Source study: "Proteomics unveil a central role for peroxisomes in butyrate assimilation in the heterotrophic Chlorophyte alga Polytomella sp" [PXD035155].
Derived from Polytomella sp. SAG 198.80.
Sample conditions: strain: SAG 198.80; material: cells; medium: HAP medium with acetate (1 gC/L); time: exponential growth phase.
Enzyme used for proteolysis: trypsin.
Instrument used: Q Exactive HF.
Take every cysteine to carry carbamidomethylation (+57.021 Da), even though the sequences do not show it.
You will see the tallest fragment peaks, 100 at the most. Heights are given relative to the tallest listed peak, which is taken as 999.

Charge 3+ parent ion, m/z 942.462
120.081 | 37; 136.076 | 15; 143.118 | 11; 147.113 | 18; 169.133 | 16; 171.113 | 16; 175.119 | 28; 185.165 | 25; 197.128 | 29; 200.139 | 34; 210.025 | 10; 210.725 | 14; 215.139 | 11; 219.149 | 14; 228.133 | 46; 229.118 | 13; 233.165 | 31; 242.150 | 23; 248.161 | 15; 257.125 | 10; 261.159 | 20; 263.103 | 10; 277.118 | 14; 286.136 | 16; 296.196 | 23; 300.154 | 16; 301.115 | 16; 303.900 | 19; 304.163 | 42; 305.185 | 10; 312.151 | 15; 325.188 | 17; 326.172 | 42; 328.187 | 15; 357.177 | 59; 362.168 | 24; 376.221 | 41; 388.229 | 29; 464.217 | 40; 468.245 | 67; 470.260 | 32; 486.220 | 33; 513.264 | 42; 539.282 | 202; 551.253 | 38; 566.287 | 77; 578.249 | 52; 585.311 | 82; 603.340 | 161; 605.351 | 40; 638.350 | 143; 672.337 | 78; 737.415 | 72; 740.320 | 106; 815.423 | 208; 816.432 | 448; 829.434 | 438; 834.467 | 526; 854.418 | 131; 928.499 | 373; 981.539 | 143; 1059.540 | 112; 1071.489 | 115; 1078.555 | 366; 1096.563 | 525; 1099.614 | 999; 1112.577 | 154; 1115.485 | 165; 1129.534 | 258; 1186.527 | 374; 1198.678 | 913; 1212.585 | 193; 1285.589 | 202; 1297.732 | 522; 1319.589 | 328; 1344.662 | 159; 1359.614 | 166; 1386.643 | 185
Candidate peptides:
1. VFDLLHEM(+15.99)GATEEQLDFPVVYASAK - near certain, 99%
Calculated monoisotopic mass: 2824.3629 Da
Protein: Tr-type G domain-containing protein (PPAR00522_LOCUS1268, A0A7S0UNC2)
Protein positions: 233-257
Identified fragments: 120.08 [immonium F] | 136.08 [immonium Y] | 147.11 [y1+] | 200.14 [y2-H2O+] | 219.15 [a2+] | 296.20 [internal PVV] | 305.19 [y3+] | 357.18 [internal QLD] | 362.17 [b3+] | 376.22 [y4+] | 486.22 [internal EQLD] | 539.28 [y5+] | 638.35 [y6+] | 737.42 [y7+] | 834.47 [y8+] | 981.54 [y9+] | 1078.56 [y10-H2O+] | 1096.56 [y10+] | 1129.53 [b10+] | 1212.59 [b11-H2O+] | 1359.61 [b12+]